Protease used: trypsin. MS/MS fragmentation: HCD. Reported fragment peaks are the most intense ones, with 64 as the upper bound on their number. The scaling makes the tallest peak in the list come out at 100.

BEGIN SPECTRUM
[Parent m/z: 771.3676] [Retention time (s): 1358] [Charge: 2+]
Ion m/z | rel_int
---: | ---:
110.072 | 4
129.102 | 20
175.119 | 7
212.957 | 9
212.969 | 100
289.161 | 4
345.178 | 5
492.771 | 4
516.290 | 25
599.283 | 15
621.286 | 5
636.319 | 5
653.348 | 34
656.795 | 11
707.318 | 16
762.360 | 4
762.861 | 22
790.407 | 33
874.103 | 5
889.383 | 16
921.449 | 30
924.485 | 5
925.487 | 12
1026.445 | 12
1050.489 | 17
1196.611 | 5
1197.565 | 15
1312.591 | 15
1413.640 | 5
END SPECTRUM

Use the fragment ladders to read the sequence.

The 2+ precursor at m/z 771.3676 corresponds to a neutral mass of 1540.721 Da.

y series, C-terminal end first, starting from the mass of water plus a proton (19.018):
y1 175.119: +156.101 = R
y2 289.161: +114.042 = N
y4 516.290: +227.129 = a mass that would fit A + R, or L/I + N, or Q + V
y5 653.348: +137.058 = H
y6 790.407: +137.059 = H
y7 921.449: +131.042 = M
y8 1050.489: +129.040 = E
y9 1197.565: +147.076 = F
y10 1312.591: +115.026 = D
y11 1413.640: +101.049 = T
Last y ion to whole peptide (MH+): 128.09 = K

From a start of one proton (1.007), the b ions read from the N-terminal end:
b? 345.178: +344.171 = a stretch of undetermined residues
b? 621.286: +276.108 = a mass that would fit E + F
b? 889.383: +268.097 = a mass that would fit H + M
b? 1026.445: +137.062 = H

Putting the steps together: KTDFEMHH{227.129}NR. This is not a full sequence.

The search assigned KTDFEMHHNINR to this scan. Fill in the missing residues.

NI weighs 227.127, for the gap of 227.129.
Peptide mass: 1540.720 Da (calculated).

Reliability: 0.99
Labelled peaks: 175.119 [y1]; 289.161 [y2]; 516.290 [y4]; 653.348 [y5]; 790.407 [y6]; 921.449 [y7]; 1050.489 [y8]; 1197.565 [y9]; 599.283 [y9²⁺]; 1312.591 [y10]; 656.795 [y10²⁺]; 1413.640 [y11]; 707.318 [y11²⁺]; 345.178 [b3]; 621.286 [b5]; 889.383 [b7]; 1026.445 [b8]; 636.319 [y5-NH3]; 762.360 [p-H2O²⁺]; 762.861 [p-NH3²⁺]; 110.072 [imm H]